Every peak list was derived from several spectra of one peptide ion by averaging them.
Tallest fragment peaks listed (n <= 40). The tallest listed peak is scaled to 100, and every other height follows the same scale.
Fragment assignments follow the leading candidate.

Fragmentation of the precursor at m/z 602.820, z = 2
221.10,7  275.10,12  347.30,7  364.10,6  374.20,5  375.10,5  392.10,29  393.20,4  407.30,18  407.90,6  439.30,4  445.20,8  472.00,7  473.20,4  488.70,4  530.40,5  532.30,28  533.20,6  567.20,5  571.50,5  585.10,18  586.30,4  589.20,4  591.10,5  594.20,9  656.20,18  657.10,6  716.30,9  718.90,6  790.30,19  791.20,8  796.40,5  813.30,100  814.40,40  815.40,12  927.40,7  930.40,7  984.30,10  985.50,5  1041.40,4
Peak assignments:
b2 221.10
y3 275.10
a4 364.10
b4 392.10
b4 isotope 393.20
y9 2+ 407.30
y5 445.20
b5-NH3 472.00
y6 532.30
y6 isotope 533.20
b6-NH3 585.10
b7-NH3 656.20
b7-NH3 isotope 657.10
y8 716.30
y9-NH3 796.40
y9 813.30
y9 isotope 814.40
y10 927.40
b10 930.40
y11 or b11-NH3 984.30
Top hit: YGGNPLASAVAGK (prob. 99%)
Elemental formula: C53H85N15O17; From protein: Succinylornithine transaminase (astC, P77581); Species: Escherichia coli; Residues the ladder does not order: Y1-G2, L6-A7, A9-V10, A11-K13

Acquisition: The biological material was derived from Escherichia coli. Fragmentation was done with CID. Expect fragment mass errors of up to 0.5 m/z.